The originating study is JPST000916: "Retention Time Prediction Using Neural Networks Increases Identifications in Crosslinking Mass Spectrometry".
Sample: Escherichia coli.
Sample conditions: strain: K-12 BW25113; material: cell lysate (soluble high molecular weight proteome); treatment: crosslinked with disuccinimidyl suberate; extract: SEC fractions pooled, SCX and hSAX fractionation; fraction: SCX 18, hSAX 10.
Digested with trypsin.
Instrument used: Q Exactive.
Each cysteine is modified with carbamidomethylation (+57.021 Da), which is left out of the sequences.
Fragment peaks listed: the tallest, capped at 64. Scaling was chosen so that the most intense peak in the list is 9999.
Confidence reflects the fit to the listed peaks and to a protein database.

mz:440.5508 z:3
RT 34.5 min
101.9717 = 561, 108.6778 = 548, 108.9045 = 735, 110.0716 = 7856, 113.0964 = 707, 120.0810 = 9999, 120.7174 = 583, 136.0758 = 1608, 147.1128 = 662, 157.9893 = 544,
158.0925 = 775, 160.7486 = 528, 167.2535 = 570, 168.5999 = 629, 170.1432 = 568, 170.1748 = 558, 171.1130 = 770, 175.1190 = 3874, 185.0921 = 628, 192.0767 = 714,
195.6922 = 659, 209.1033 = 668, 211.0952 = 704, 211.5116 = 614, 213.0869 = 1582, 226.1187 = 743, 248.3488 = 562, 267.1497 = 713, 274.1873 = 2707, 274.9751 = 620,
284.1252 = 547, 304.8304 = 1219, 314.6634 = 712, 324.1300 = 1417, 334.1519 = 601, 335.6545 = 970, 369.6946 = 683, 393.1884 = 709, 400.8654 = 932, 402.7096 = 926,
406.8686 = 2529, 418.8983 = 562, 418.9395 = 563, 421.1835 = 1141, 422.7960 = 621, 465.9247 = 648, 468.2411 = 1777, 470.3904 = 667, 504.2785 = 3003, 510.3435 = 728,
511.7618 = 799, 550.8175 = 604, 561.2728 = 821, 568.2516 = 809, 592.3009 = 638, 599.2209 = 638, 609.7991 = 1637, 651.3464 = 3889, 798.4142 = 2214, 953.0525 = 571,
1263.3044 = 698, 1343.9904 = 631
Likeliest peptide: TPDAHFFTEVR
Chance of being right: 0.99
Other contenders: n/a
Modified residues: none | Formula: C60H86N16O18 | Calculated mass: 1318.6306 Da | Error: -0.0 ppm | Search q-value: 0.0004
Fragment matches: 175.12 = y1 | 274.19 = y2 | 504.28 = y4 | 651.35 = y5 | 798.41 = y6 | 468.24 = y7++ | 561.27 = y9++ | 609.80 = y10++ | 406.87 = y10+++ | 158.09 = y1-NH3 | 171.11 = a2 | 185.09 = int. PD-CO | 209.10 = int. AH | 213.09 = int. PD | 284.13 = int. PDA | 324.13 = int. DAH | 421.18 = int. PDAH | 568.25 = int. PDAHF | 110.07 = imm(H) | 120.08 = imm(F)